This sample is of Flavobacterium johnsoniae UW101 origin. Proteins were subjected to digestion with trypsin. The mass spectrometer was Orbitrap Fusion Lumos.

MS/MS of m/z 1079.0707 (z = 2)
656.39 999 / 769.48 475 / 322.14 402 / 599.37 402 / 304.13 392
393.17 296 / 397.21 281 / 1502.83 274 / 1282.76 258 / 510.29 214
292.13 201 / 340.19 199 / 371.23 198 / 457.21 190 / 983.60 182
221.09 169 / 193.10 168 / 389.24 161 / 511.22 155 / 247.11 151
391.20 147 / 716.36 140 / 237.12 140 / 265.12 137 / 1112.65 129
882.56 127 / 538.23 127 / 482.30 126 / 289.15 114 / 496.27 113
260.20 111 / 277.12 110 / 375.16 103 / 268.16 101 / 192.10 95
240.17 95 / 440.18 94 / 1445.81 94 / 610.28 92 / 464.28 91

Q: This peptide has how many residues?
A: Length: 20 residues.

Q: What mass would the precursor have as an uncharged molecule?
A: A neutral mass of 2156.127 Da follows from (m/z − 1.00728) × 2.

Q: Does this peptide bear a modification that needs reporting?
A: No reportable modification.

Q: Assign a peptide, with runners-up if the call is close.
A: YTGYAVGYGLETIIGPIEIK, 0.90; else YTGAYVGYGLETIIGPIEIK, 0.05
The peaks leave doubt about the order of one residue pair.

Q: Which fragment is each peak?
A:
mz,ion
193.10,int(GY-CO)
221.09,int(GY)
237.12,a2
247.11,b2-H2O
260.20,y2
265.12,b2
268.16,int(IGP)
292.13,int(GYA)
304.13,b3-H2O
322.14,b3
340.19,int(PIE)
371.23,y3-H2O
389.24,y3
391.20,int(GYAV)
393.17,int(TGYA)
397.21,int(GPIE)
538.23,b5-H2O
599.37,y5
656.39,y6
769.48,y7
882.56,y8
983.60,y9
1112.65,y10
1282.76,y12
1445.81,y13
1502.83,y14

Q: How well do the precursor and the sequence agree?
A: Calculated m/z 1079.0775 implies an error of -6.3 ppm.

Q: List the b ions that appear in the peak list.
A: b2 and b3.

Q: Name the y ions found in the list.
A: y2, y3, y5, y6, y7, y8, y9, y10, y12, y13 and y14.

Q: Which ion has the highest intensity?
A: m/z 656.39 = y6; the last 6 residues (GPIEIK), charge 1+.